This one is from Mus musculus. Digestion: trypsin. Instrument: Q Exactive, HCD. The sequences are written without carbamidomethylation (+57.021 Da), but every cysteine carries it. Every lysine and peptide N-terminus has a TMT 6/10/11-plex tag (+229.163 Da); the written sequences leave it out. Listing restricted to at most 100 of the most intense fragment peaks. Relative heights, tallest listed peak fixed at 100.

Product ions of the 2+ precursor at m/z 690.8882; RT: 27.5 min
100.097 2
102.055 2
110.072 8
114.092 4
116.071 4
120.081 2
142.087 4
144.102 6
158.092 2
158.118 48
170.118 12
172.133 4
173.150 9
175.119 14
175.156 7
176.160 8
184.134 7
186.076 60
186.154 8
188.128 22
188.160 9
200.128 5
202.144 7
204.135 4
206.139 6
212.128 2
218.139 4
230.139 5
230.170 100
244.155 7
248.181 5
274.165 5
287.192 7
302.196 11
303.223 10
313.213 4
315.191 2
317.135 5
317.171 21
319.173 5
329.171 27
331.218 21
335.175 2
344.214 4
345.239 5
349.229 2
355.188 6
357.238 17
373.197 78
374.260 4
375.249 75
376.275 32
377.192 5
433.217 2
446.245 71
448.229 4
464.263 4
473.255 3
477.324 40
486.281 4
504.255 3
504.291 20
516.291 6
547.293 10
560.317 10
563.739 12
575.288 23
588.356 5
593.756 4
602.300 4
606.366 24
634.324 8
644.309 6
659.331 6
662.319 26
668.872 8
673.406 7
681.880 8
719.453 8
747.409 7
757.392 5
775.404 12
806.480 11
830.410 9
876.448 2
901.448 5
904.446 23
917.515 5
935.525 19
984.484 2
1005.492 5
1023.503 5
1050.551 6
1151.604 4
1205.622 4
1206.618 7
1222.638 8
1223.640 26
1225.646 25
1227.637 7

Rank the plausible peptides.
TDESIETK
Conf.: very high

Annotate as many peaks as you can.
376.28	y1
477.32	y2
606.37	y3
719.45	y4
806.48	y5
935.53	y6
1050.55	y7
331.22	b1
446.25	b2
575.29	b3
662.32	b4
775.40	b5
904.45	b6
1005.49	b7
588.36	y3-H2O
917.52	y6-H2O
644.31	b4-H2O
757.39	b5-H2O
303.22	a1
547.29	a3
634.32	a4
747.41	a5
876.45	a6
681.88	precursor-H2O^2
102.06	immonium E
230.17	intact tag

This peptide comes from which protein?
Succinate dehydrogenase assembly factor 2, mitochondrial (Sdhaf2, Q8C6I2), residues 57 to 64.